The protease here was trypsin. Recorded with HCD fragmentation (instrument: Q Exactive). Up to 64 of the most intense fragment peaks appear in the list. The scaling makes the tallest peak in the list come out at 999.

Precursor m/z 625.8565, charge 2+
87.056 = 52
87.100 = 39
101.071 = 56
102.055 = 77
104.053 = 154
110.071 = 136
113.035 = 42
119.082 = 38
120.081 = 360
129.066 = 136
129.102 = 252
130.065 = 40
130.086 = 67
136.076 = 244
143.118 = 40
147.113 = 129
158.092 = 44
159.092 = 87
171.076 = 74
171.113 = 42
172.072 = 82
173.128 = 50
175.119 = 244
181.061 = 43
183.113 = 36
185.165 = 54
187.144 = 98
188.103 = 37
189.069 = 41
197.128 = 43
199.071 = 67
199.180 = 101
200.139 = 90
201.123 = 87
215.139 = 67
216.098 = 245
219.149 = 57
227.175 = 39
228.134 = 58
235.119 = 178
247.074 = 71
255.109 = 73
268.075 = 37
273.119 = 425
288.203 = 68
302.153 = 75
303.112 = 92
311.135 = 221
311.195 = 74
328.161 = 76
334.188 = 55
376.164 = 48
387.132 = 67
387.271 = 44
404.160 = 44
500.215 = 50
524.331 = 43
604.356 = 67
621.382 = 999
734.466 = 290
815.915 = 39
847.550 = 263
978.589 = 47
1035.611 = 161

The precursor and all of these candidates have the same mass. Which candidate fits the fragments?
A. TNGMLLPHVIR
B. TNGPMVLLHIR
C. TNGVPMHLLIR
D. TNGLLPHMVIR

Best fit: A

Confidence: 0.99
Fragment ions:
* 87.056 = N immonium
* 104.053 = M immonium
* 110.071 = H immonium
* 158.092 = y1-NH3
* 172.072 = internal NG
* 175.119 = y1
* 188.103 = a2
* 189.069 = internal GM
* 199.071 = b2-NH3
* 199.180 = internal LL-CO
* 216.098 = b2
* 227.175 = internal LL
* 235.119 = internal PH
* 255.109 = b3-H2O
* 273.119 = b3
* 288.203 = y2
* 302.153 = internal GML
* 303.112 = internal NGM
* 311.195 = y5++
* 334.188 = internal PHV
* 376.164 = a4
* 387.132 = b4-NH3
* 387.271 = y3
* 404.160 = b4
* 500.215 = b5-NH3
* 524.331 = y4
* 604.356 = y5-NH3
* 621.382 = y5
* 734.466 = y6
* 847.550 = y7
* 978.589 = y8
* 1035.611 = y9